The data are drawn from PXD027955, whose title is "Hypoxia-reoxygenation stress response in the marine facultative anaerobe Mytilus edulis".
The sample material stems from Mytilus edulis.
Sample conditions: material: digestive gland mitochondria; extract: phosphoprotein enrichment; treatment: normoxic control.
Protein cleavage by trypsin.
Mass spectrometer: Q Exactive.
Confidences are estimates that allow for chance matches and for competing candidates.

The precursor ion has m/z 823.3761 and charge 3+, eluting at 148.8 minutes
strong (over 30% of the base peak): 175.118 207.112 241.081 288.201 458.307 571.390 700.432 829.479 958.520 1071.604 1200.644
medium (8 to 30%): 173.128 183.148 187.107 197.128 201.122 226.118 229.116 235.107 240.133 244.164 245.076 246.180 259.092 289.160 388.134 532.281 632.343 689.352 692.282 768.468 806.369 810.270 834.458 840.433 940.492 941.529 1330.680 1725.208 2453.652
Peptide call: SFEDESDVTEEEIEEELGIIR (secure, 99%)
PTMs: none
Intensity explained: 71%
Bonds covered: 11 of 20
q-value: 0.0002
From protein: Signal recognition particle subunit SRP72 (MEDL_68478, A0A8S3VH05)
Protein's organism: Mytilus edulis
Order taken from the database: S1-F2, E3-D7, V8-E11, G18-I19
Matched peaks:
173.128: internal VT-CO
175.118: y1
201.122: internal VT
207.112: a2
235.107: b2
241.081: internal EE-H2O
245.076: internal ED
259.092: internal EE
288.201: y2
388.134: internal EEE
458.307: y4
571.390: y5
700.432: y6
810.270: b7
829.479: y7
958.520: y8
1071.604: y9
1200.644: y10